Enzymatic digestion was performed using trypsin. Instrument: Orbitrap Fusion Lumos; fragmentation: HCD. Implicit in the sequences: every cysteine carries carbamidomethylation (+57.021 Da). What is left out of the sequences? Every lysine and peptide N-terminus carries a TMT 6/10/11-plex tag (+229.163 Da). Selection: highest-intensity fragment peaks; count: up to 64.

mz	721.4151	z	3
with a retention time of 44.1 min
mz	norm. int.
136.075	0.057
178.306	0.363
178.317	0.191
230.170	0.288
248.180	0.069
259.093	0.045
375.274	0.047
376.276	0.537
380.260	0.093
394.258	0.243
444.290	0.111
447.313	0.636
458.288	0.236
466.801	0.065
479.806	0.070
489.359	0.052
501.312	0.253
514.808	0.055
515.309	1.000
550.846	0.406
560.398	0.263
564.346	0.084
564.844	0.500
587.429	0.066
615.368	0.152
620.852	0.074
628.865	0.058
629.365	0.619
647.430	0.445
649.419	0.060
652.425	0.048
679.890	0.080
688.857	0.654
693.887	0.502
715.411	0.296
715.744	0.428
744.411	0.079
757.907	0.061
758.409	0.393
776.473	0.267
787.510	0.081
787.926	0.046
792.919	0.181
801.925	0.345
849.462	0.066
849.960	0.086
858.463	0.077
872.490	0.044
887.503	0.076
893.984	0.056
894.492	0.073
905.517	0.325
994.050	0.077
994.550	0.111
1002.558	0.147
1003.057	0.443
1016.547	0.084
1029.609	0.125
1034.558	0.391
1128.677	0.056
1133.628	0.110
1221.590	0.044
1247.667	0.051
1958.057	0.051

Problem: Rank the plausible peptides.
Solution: KAEQNVEEESLAK
Confidence: very strong, 99%

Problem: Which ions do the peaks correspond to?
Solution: 376.276 is y(1)+, 447.313 is y(2)+, 560.398 is y(3)+, 647.430 is y(4)+, 776.473 is y(5)+, 905.517 is y(6)+, 1034.558 is y(7)+, 1133.628 is y(8)+, 1247.667 is y(9)+, 587.429 is b(1)+, 787.510 is b(3)+, 394.258 is b(3)++, 458.288 is b(4)++, 1029.609 is b(5)+, 515.309 is b(5)++, 1128.677 is b(6)+, 564.844 is b(6)++, 629.365 is b(7)++, 693.887 is b(8)++, 758.409 is b(9)++, 801.925 is b(10)++, 858.463 is b(11)++, 893.984 is b(12)++, 887.503 is y(6)-H2O+, 1016.547 is y(7)-H2O+, 620.852 is b(7)-NH3++, 792.919 is b(10)-H2O++, 849.462 is b(11)-H2O++, 849.960 is b(11)-NH3++, 715.411 is precursor-H2O+++, 715.744 is precursor-NH3+++, 259.093 is EE internal, 230.170 is cleaved tag, 894.492 is b(12)++ isotope

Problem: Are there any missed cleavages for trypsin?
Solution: 1 found, after K1.

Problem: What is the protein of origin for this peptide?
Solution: (thale cress) hypothetical protein (AT9943_LOCUS16530, A0A7G2F229), residues 584 to 596 (not unique: other genes encoding it, 5).

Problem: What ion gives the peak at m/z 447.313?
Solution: m/z 447.313 = y(2)+; the last 2 residues (AK), charge 1+.

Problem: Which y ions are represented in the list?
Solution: y1, y2, y3, y4, y5, y6, y7, y8 and y9.